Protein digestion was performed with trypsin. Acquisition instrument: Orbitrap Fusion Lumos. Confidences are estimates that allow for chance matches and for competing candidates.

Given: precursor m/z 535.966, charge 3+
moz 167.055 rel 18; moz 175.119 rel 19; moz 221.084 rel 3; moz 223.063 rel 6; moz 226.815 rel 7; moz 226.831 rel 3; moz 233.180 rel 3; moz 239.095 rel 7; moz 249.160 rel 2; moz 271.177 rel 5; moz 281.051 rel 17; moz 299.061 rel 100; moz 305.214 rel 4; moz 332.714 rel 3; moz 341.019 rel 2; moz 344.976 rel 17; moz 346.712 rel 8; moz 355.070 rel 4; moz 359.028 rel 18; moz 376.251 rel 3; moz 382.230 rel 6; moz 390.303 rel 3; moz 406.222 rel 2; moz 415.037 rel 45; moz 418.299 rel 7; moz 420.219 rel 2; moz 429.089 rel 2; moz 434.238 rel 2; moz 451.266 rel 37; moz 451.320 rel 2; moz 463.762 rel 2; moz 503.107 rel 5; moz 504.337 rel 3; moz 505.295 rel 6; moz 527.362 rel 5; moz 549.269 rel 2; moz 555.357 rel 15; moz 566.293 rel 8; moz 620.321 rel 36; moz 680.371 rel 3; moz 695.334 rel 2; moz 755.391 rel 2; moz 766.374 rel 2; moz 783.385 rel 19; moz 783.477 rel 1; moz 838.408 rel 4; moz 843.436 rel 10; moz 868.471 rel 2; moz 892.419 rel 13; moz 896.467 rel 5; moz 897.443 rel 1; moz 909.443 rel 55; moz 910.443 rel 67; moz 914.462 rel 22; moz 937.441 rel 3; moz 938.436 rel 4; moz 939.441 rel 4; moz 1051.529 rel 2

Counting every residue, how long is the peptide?
Residue count: 11.

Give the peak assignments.
y1 +R	175.119
y4 +SGT	420.219
y6 +LF	680.371
y7 +Y	843.436
y9 +HA	1051.529
b1 +(tmtpro)-I	418.299
b2 +H	555.357
b3++ +H	346.712
b4++ +A	382.230
b5++ +Y	463.762
y8-H2O	896.467
y8-NH3	897.443
a1	390.303
a2	527.362
intact tag	305.214

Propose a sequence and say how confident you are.
(tmtpro)-IHHAYLFSGTR
Match confidence: very strong, 99%
Not ruled out: none in contention

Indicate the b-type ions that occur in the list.
b1, b2, b3, b4 and b5.